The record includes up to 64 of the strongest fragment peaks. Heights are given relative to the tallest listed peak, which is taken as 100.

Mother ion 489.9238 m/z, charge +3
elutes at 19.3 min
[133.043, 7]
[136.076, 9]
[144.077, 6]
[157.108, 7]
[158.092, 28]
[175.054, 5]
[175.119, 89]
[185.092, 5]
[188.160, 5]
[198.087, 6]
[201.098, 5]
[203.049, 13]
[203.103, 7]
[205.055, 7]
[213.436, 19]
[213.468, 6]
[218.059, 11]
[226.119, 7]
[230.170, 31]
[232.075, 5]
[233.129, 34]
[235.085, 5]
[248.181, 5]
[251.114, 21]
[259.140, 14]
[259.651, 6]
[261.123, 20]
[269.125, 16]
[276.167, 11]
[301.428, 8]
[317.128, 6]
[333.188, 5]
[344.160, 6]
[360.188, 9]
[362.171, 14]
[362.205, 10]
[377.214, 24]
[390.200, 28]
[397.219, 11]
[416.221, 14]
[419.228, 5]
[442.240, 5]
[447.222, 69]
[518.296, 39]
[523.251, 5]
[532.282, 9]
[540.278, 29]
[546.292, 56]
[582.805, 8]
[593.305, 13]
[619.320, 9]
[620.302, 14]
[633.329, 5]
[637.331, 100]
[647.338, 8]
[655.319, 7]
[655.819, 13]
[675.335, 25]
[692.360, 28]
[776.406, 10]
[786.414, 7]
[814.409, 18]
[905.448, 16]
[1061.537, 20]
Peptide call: (+229.16)-C(+57.02)GVERPYTTR
Match probability: 99%
Formula: C59[13C]4H103N18[15N]O19S
Theoretical neutral mass: 1466.7503 Da
Share of listed intensity explained: 76%
Bond coverage: 9 of 9
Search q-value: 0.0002
From protein: Dedicator of cytokinesis protein 10 (Dock10, Q8BZN6)
Protein positions: 2158-2167
Organism: Mus musculus
Order not shown by the fragments: none
Peak identities: 637.331 [y5], 175.119 [y1], 447.222 [b2], 546.292 [b3], 518.296 [a3], 233.129 [PY-CO internal], 230.170 [whole tag], 540.278 [y4], 390.200 [b1], 158.092 [y1-NH3], 675.335 [b4], 377.214 [y3], 261.123 [PY internal], 1061.537 [y9-NH3], 814.409 [b5-NH3], 905.448 [y7-NH3], 416.221 [b5++], 362.171 [PYT internal], 259.140 [y2-NH3], 620.302 [y5-NH3], 397.219 [y6++], 276.167 [y2], 362.205 [a1], 776.406 [y6-NH3], 136.076 [Imm-Y], 360.188 [y3-NH3], 619.320 [y5-H2O], 647.338 [a4], 157.108 [y1-H2O], 133.043 [Imm-C(cam)], 203.103 [TT internal], 344.160 [PYT-H2O internal], 442.240 [GVER internal], 419.228 [a2], 185.092 [TT-H2O internal], 523.251 [y4-NH3]

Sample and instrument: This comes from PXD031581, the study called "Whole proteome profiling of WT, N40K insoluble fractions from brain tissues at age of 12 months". Sample organism: Mus musculus. Experimental condition: run type: fraction series; material: hippocampus; time: 12 months of age; extract: RIPA-insoluble fraction (8 M urea, 2% SDS); tmt mix: wild type and N40K transgenic; fraction: 30. The enzyme used for digestion was trypsin. Instrument used: Q Exactive HF. Fragmentation used: HCD.